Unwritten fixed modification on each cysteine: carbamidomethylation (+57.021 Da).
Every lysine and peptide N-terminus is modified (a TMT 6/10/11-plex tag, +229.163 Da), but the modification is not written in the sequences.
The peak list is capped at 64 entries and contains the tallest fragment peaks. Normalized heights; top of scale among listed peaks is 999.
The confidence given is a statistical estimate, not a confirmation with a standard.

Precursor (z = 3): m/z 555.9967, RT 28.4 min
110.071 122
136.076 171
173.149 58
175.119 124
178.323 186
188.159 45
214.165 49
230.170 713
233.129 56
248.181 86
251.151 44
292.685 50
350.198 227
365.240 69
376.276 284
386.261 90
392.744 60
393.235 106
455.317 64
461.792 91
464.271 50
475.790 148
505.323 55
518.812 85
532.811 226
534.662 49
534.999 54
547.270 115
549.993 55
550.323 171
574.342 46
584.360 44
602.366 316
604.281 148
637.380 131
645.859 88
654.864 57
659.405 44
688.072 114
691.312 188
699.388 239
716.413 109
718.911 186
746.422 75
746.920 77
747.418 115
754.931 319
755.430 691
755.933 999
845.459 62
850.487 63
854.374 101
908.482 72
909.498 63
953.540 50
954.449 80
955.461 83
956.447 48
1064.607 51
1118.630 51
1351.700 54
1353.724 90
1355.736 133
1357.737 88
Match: YAKENPEK 99%
Chemical formula: C67[13C]12H127N14[15N]3O21
Calculated monoisotopic mass: 1664.9706 Da
Intensity explained: 38%
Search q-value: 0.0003
Protein match: Heterogeneous nuclear ribonucleoprotein U-like protein 2 (HNRNPUL2, Q1KMD3)
Observed mass: 1664.968 Da
Fragment ions:
* 136.076 = immonium Y
* 230.170 = intact tag
* 292.685 = y3-18(2+)
* 350.198 = y4-17(2+)
* 365.240 = a1
* 376.276 = y1
* 393.235 = b1
* 464.271 = b2
* 475.790 = b4(2+)
* 505.323 = y2
* 532.811 = b5(2+)
* 549.993 = prec-18(3+)
* 550.323 = prec-17(3+)
* 584.360 = y3-18
* 602.366 = y3
* 637.380 = y7(2+)
* 645.859 = b7(2+)
* 699.388 = y4-17
* 716.413 = y4
* 845.459 = y5
* 1064.607 = b5

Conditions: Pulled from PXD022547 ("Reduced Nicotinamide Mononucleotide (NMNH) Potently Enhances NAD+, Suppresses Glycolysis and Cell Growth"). The sample comes from Homo sapiens. Sample conditions: material: cultured cells. Enzyme used for proteolysis: trypsin. The measurements used Orbitrap Fusion Lumos as the mass spectrometer and HCD for fragmentation.